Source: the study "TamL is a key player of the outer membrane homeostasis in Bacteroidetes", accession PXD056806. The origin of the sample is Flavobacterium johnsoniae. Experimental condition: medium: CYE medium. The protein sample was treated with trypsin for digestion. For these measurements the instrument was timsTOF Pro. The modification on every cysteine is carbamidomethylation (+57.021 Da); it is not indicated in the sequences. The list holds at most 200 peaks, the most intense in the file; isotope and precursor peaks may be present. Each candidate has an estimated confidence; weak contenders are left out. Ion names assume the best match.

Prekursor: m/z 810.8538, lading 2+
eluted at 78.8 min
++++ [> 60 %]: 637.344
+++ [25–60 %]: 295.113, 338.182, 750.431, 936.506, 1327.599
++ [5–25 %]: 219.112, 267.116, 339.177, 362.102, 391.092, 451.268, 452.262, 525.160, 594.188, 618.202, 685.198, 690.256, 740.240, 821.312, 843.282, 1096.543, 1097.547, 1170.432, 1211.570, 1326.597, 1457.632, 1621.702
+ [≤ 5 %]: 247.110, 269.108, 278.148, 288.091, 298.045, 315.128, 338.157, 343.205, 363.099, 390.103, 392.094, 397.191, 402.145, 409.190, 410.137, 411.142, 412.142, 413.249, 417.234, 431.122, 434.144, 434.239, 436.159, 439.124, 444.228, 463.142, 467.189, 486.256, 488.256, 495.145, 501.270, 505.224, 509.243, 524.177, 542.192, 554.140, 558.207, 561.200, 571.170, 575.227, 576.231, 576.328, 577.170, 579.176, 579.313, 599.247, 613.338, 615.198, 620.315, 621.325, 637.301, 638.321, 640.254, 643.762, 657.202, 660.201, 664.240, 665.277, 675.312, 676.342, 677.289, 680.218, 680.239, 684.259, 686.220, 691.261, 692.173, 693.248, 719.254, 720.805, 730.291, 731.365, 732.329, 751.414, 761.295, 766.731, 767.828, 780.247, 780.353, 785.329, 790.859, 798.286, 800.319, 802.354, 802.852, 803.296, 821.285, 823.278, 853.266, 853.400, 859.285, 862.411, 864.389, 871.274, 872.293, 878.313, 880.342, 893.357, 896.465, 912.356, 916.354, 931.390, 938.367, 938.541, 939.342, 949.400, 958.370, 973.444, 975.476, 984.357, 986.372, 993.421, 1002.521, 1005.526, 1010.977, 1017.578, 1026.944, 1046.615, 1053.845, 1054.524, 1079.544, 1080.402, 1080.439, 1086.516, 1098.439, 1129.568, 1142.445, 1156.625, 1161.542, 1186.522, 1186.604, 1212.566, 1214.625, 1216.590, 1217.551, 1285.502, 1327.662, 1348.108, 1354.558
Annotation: 338.182 is y2, 451.268 is y3, 637.344 is y4, 750.431 is y5, 936.506 is y6, 1096.543 is y7, 1211.570 is y8, 1326.597 is y9, 1457.632 is y10, 295.113 is b2, 410.137 is b3, 525.160 is b4, 685.198 is b5, 871.274 is b6, 984.357 is b7, 1170.432 is b8, 434.239 is y3-NH3, 620.315 is y4-NH3, 720.805 is y10-NH3^2, 853.266 is b6-H2O, 267.116 is a2, 657.202 is a5, 843.282 is a6, 1142.445 is a8, 802.354 is precursor-NH3^2, 362.102 is int. MDD, 391.092 is int. DDC, 575.227 is int. DCWL, 577.170 is int. DDCW, 802.852 is precursor-NH3^2 iso1, 1097.547 is y7 iso1, 1212.566 is y8 iso1
Peptide call: YMDDCWLWLYR (99%)
Modified residues: only the fixed ones; Formula: C76H101N17O19S2; Error: +1.8 ppm; Bond coverage: 9 of 10; Protein: Glucosamine-6-phosphate deaminase (nagB, A0A1M5IBR7); Protein's organism: Flavobacterium johnsoniae; Observed mass: 1619.693 Da; Residues the ladder does not order: Y10-R11